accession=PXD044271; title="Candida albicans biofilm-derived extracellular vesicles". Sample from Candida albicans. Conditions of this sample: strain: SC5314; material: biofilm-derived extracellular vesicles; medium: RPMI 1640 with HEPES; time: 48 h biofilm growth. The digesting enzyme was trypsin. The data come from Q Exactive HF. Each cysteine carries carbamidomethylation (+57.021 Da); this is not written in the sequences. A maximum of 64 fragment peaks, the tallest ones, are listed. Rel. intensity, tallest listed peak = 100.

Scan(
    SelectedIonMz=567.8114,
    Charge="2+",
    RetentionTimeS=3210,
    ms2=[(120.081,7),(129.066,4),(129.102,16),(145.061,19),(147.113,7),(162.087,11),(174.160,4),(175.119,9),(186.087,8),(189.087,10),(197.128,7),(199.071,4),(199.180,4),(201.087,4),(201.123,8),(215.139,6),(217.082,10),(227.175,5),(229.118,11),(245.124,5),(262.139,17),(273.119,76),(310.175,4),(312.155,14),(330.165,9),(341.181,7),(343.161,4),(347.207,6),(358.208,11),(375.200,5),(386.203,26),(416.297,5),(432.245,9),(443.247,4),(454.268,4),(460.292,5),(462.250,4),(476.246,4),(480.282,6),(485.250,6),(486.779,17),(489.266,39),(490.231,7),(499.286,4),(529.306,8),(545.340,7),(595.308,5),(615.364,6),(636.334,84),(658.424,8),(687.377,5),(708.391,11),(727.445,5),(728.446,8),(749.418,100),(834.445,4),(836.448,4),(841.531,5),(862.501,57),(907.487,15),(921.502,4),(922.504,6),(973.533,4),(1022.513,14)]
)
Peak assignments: 147.11 -> y1; 262.14 -> y2; 432.25 -> y4; 489.27 -> y5; 636.33 -> y6; 749.42 -> y7; 862.50 -> y8; 145.06 -> b2; 273.12 -> b3; 386.20 -> b4; 499.29 -> b5; 129.10 -> y1-H2O; 973.53 -> y9-NH3; 486.78 -> y9-H2O^2+; 245.12 -> a3; 358.21 -> a4; 186.09 -> int GQ; 199.18 -> int II-CO; 201.12 -> int ID-CO; 227.18 -> int II; 229.12 -> int ID; 343.16 -> int GGID; 375.20 -> int IFGG; 120.08 -> Imm-F
Suggested sequence: SGQIIFGGIDK
Confidence in the match: 99%
Modifications: none
Molecular formula: C51H83N13O16
Theoretical neutral mass: 1133.6081 Da
Backbone bonds with an ion: 8 of 10
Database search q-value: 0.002
Measured neutral mass: 1133.608 Da
Cleavage: one end was not made by the enzyme
Stretches of unproven order: S1-G2, G8-I9